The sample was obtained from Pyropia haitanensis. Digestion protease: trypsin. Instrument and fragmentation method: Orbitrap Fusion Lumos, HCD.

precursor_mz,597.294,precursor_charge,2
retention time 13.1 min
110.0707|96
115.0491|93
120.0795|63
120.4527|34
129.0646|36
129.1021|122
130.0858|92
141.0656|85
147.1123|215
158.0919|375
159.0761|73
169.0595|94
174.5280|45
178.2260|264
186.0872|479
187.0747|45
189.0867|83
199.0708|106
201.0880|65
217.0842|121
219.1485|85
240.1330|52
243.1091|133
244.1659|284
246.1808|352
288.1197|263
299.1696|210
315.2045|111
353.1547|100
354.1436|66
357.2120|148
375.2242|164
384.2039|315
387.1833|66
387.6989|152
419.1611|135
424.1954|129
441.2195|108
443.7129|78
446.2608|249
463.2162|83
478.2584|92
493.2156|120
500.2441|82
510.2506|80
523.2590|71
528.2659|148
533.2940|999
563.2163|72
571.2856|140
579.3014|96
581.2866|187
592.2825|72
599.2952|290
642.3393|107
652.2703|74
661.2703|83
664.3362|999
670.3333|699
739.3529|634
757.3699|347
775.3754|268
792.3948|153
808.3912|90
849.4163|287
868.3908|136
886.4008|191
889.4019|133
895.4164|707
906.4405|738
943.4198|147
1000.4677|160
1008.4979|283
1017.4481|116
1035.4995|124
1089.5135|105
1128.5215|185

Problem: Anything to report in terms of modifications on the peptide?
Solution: No, none.

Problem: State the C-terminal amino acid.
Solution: K = lysine.

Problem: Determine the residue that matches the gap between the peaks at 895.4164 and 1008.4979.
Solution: Measured gap 113.0815 versus residue mass 113.0841: a match to leucine or isoleucine (L/I).

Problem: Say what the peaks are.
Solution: 129.1021 [y1-H2O], 130.0858 [y1-NH3], 147.1123 [y1], 158.0919 [a2], 169.0595 [b2-NH3], 186.0872 [b2], 244.1659 [y2], 299.1696 [b3], 315.2045 [y3], 478.2584 [y4], 500.2441 [b5], 808.3912 [y7], 895.4164 [y8], 1008.4979 [y9]

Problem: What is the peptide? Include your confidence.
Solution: NAISNDTYAPK (firm, 99%)

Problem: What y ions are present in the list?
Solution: y1, y2, y3, y4, y7, y8 and y9.

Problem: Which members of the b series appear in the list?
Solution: b2, b3 and b5.

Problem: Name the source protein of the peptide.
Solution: Uncharacterized protein (I4F81_004135, A0ACC3BV56, Pyropia yezoensis), residues 39 to 49.

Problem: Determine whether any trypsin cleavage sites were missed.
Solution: The peptide contains none.